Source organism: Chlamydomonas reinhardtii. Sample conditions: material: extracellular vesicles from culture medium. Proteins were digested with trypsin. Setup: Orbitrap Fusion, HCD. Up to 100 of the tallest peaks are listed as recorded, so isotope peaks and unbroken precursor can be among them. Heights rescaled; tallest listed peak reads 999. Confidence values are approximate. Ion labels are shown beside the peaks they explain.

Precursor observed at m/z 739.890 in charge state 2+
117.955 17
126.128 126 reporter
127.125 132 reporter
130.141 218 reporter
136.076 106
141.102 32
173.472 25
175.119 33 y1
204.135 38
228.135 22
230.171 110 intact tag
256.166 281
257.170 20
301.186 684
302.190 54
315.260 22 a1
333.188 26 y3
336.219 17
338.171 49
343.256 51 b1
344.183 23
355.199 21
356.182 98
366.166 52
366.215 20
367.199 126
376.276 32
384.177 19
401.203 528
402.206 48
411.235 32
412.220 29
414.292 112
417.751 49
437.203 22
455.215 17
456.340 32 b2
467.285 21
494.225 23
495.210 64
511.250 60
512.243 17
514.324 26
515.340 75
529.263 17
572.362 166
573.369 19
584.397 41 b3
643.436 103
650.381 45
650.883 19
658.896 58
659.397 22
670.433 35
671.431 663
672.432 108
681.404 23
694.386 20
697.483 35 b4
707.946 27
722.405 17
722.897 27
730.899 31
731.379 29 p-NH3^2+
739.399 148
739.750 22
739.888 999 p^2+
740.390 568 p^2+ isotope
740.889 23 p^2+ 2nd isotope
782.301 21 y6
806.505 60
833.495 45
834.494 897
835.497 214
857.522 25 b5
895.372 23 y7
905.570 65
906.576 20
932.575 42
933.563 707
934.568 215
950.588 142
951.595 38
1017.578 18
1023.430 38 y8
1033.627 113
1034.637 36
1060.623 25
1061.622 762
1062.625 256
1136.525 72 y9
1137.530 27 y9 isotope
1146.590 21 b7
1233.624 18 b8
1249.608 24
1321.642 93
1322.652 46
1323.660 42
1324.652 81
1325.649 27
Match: [TMT6plex]-LLQLC[Carbamidomethyl]C[Carbamidomethyl]ESAR
Match confidence: high
Mods: a TMT 6/10/11-plex tag on the N-terminus, carbamidomethylation on C5 and carbamidomethylation on C6; Elemental formula: C58[13C]4H108N17[15N]O19S2; Explained intensity: 24%; Backbone bonds with an ion: 8 of 9; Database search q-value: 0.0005; Taxon: Chlamydomonas reinhardtii; Stretches of unproven order: C6-E7